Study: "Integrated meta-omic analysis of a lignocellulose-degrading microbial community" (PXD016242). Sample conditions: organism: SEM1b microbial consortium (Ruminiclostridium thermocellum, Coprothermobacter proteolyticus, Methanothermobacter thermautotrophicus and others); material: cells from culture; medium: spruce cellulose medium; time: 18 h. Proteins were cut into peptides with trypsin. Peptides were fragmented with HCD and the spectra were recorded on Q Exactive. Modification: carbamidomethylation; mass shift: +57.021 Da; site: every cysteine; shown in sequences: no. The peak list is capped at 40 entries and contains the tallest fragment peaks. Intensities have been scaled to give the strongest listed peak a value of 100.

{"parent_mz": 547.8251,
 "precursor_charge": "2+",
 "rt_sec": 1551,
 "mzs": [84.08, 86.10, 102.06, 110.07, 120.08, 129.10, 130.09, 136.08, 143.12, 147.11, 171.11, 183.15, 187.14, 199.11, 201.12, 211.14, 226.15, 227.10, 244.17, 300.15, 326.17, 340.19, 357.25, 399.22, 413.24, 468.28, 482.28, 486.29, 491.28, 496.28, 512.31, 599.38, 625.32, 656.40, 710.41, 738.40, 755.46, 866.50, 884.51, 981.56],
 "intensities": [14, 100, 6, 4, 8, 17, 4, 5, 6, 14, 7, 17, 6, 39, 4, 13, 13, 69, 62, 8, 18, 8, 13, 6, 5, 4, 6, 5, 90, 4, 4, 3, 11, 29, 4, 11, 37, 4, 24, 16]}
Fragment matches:
- y1 +K, 147.11
- y2 +P, 244.17
- y3 +L, 357.25
- y4 +E, 486.29
- y5 +L, 599.38
- y6 +G, 656.40
- y7 +V, 755.46
- y8 +E, 884.51
- y9 +P, 981.56
- y9²⁺, 491.28
- b2 +IP, 211.14
- b3 +E, 340.19
- b5 +VG, 496.28
- b7 +LE, 738.40
- y1-H2O, 129.10
- y1-NH3, 130.09
- y2-H2O, 226.15
- y4-H2O, 468.28
- y8-H2O, 866.50
- y9-H2O²⁺, 482.28
- a2, 183.15
- a7, 710.41
- int GL-CO, 143.12
- int GL, 171.11
- int PE-CO, 199.11
- int PE, 227.10
- int GLE, 300.15
- int PEV, 326.17
- int EVGL, 399.22
- int GLEL, 413.24
- int PEVGLE, 625.32
- imm. K-NH3, 84.08
- imm. L/I, 86.10
- imm. E, 102.06
Putative peptide: IPEVGLELPK
Est. probability: 99%
Mass error: -2.4 ppm
Intensity explained: 96%
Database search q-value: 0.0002
Protein match: Amidohydrolase subfamily (COPRO5265_1347, B5YA51)
Protein positions: 23-32
Taxon: Coprothermobacter proteolyticus
Measured neutral mass: 1093.636 Da